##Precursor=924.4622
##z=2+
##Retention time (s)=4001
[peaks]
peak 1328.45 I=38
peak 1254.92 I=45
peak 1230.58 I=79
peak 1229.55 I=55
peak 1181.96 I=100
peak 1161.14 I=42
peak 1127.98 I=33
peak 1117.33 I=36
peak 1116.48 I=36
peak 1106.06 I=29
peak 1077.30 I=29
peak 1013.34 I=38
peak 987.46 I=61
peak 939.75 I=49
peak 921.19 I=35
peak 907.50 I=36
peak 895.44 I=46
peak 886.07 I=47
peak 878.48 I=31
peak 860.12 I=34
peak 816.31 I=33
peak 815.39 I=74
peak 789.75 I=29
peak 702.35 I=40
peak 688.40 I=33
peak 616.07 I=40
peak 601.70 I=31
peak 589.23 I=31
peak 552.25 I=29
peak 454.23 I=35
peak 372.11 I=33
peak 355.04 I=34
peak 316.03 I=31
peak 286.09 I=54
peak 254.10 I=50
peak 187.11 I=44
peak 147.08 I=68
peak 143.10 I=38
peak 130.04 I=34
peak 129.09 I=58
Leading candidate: GEVFSVLETAPESHAFK
Probability correct: 0.99
PTMs: none; Calculated monoisotopic mass: 1846.9101 Da; Error: -0.2 ppm; Intensity explained: 30%; Bond coverage: 8 of 16
Labelled peaks: {"y1-H2O+": 129.09, "y1+": 147.08, "b2+": 187.11, "b3+": 286.09, "y5+": 589.23, "y7+": 815.39, "y7+ 13C": 816.31, "y9+": 987.46, "y10+": 1116.48, "y11+": 1229.55}

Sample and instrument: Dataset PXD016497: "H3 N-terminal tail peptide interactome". Species of origin: Xenopus laevis. Streptavidin beads carrying biotinylated H3.3 tail peptides incubated with interphase or mitotic egg extracts, washed, on-bead trypsin/LysC digestion, C18 StageTip desalting; RSLCnano nanoLC coupled to an Orbitrap Fusion Tribrid; Sequest HF search (Proteome Discoverer). Proteins were proteolysed with trypsin. MS2 fragmentation method: HCD. Expect fragment mass errors of up to 0.5 m/z.